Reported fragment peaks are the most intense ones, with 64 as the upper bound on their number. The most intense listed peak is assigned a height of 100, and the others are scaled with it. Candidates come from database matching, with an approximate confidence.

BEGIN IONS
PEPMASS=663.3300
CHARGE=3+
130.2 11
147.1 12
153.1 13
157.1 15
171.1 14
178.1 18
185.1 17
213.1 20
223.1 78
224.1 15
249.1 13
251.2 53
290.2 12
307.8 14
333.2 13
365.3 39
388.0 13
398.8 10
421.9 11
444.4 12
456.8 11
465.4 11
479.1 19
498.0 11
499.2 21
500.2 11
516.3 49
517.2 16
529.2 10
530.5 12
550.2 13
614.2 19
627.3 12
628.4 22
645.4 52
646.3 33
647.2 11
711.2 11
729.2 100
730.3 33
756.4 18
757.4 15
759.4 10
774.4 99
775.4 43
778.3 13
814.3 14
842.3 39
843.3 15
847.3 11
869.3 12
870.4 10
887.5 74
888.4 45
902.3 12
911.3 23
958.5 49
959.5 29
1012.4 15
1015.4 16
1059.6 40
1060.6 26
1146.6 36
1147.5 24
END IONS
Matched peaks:
147.1 → y1
516.3 → y4
645.4 → y5
774.4 → y6
887.5 → y7
444.4 → y7 2+
958.5 → y8
1059.6 → y9
530.5 → y9 2+
1146.6 → y10
869.3 → y15 2+
251.2 → b2
499.2 → b4
614.2 → b5
307.8 → b5 2+
729.2 → b6
365.3 → b6 2+
842.3 → b7
421.9 → b7 2+
465.4 → b8 2+
627.3 → y5-H2O
628.4 → y5-NH3
756.4 → y6-H2O
711.2 → b6-H2O
1012.4 → b9-H2O
223.1 → a2
814.3 → a7
517.2 → y4 13C
730.3 → b6 13C
775.4 → y6 13C
843.3 → b7 13C
888.4 → y7 13C
959.5 → y8 13C
1060.6 → y9 13C
1147.5 → y10 13C
Candidate peptides:
* HITM(ox)DDLSTALEENRVK	very high
PTMs: oxidation on M4; Molecular formula: C82H138N24O31S; Mass error: +0.1 ppm; Bond coverage: 12 of 16; Measured neutral mass: 1986.968 Da; Stretches of unproven order: H1-I2, T3-M4, N14-V16

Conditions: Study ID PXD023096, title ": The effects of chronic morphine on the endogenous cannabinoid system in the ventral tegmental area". The biological source of the sample is Rattus norvegicus. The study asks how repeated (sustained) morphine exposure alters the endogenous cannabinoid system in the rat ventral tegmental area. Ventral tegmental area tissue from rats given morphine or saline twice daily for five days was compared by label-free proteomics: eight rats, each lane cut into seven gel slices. Measured on Orbitrap Fusion Lumos. Low-resolution MS/MS; allow 0.5 m/z on fragment masses.